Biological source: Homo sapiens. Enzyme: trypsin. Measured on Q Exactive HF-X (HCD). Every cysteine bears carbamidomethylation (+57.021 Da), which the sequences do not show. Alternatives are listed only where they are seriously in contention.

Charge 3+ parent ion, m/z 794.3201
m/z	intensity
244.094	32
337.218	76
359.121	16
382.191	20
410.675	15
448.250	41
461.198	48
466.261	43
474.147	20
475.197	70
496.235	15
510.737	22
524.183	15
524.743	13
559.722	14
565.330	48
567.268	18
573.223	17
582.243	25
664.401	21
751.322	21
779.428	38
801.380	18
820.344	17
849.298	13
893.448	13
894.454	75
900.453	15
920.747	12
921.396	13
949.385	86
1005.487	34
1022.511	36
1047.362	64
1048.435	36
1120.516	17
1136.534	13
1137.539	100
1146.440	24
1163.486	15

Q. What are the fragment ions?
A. y2 337.218, y3 466.261, y4 565.330, y5 664.401, y6 779.428, y7 894.454, y8 1022.511, y9 1137.539, b3 382.191, b4 496.235, b5 567.268, b7 849.298, y3-H2O 448.250, y8-NH3 1005.487, y9-NH3 1120.516, b7-H3PO4 751.322, b9-H3PO4 1047.362, b9-H3PO4++ 524.183, b10-H3PO4 1146.440, int(DQ) 244.094, int(DQD) 359.121, int(DQDD) 474.147

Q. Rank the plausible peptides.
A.
  LMHNAS[Phospho]DS[Phospho]EVDQDDVVEWK[Label:2H(4)] - confident

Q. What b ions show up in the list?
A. b3, b4, b5 and b7.

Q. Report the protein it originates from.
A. Activity-dependent neuroprotector homeobox protein (ADNP, Q9H2P0), residues 948 to 966.

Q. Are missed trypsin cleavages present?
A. No missed sites.

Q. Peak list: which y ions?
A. y2, y3, y4, y5, y6, y7, y8 and y9.